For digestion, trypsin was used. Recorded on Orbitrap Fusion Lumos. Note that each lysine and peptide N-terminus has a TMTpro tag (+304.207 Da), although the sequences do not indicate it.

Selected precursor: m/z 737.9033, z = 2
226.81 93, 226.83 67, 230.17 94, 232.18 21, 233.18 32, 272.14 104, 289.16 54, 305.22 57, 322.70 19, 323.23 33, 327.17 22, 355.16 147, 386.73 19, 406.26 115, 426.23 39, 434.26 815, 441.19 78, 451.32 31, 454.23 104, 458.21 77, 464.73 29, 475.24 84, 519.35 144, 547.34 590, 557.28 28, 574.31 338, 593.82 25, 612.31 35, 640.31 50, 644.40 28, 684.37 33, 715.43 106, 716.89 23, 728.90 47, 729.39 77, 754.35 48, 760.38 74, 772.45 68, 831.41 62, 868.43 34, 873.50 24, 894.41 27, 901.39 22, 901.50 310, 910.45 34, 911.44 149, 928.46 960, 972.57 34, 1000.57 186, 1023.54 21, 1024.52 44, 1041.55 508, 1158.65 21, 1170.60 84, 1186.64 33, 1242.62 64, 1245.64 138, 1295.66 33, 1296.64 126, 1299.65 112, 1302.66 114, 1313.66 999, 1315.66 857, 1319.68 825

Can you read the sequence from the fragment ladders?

The precursor at m/z 737.9033, charge 2+, has a neutral mass of 1473.792 Da.

Take water plus a proton (19.018) as the start and read the y series from the C-terminus:
y2 289.16: +270.14 = a gap (could be N + R, in either order)
y3 475.24: +186.08 = W
y4 574.31: +99.07 = V
y ion 760.38: +186.07 = a gap (could be W, or A + D, or E + G, in either order)
y ion 831.41: +71.03 = A
y ion 928.46: +97.05 = P
y ion 1041.55: +113.09 = L/I
From the final y ion to the whole peptide (MH+): 433.25 = E with the terminal +304.21

b series | from N-terminus | start H+ (1.007):
b1 434.26: +433.25 = E with the terminal +304.21
b2 547.34: +113.08 = L/I
b3 644.40: +97.06 = P
b4 715.43: +71.03 = A
b5 772.45: +57.02 = G
b6 901.50: +129.05 = E
b7 1000.57: +99.07 = V
b8 1186.64: +186.07 = W
How far from the last b ion to MH+ minus water? 270.15 = a gap (could be N + R, in either order)

What the steps support is ELPAGEVW[270.14 Da]; they leave the rest open. Any L could be I.

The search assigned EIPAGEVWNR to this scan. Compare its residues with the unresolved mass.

NR weighs 270.144, for the gap of 270.14.
Total: 1473.790 Da calculated, 1473.792 Da from the precursor.

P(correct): 0.99
Peak annotations: 289.16 = y2, 475.24 = y3, 574.31 = y4, 760.38 = y6, 831.41 = y7, 928.46 = y8, 464.73 = y8++, 1041.55 = y9, 434.26 = b1, 547.34 = b2, 644.40 = b3, 715.43 = b4, 772.45 = b5, 901.50 = b6, 1000.57 = b7, 1186.64 = b8, 272.14 = y2-NH3, 458.21 = y3-NH3, 557.28 = y4-NH3, 910.45 = y8-H2O, 911.44 = y8-NH3, 1023.54 = y9-H2O, 1024.52 = y9-NH3, 406.26 = a1, 519.35 = a2, 873.50 = a6, 972.57 = a7, 1158.65 = a8, 728.90 = p-H2O++, 729.39 = p-NH3++, 355.16 = internal PAGE, 454.23 = internal PAGEV, 640.31 = internal PAGEVW, 305.22 = tag ion